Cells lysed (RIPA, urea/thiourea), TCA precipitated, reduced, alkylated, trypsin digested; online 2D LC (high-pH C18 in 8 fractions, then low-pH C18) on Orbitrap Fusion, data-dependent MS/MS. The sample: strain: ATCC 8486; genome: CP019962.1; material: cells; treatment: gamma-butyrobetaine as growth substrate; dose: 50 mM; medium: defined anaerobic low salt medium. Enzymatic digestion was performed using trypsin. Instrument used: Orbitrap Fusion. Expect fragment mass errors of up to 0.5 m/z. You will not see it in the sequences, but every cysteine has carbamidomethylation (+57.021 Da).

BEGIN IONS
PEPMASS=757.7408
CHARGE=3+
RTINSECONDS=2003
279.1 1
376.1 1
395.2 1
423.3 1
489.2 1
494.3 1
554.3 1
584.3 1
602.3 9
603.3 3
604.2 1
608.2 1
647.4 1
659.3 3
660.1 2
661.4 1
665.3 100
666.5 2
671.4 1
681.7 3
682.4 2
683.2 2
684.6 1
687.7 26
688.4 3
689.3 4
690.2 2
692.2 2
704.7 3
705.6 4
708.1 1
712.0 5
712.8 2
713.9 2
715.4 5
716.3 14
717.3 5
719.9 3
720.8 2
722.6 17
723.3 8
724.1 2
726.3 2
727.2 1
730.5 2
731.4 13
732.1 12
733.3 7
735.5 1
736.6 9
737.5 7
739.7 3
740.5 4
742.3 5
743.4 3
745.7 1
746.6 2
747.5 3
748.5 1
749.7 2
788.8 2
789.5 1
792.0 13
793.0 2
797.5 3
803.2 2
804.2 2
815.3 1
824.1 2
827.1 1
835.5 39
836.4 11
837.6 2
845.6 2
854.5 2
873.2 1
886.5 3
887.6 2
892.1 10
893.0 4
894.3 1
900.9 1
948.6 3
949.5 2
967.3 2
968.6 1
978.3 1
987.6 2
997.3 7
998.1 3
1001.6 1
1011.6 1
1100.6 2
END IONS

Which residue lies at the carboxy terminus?
It is lysine (K).

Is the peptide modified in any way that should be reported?
The answer is no.

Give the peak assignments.
665.3 = y19(3+); 835.5 = y16(2+); 792.0 = y15(2+); 892.1 = y17(2+); 602.3 = b5; 997.3 = y19(2+); 689.3 = b6; 948.6 = y18(2+); 603.3 = b5+i; 886.5 = y8; 1100.6 = y10; 690.2 = b6+i; 887.6 = y8+i

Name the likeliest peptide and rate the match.
DYPLLSAPNTVLTPHVAYATK [99%]

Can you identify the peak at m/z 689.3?
The peak at m/z 689.3 belongs to b6, i.e. the first 6 residues (DYPLLS), charge 1+.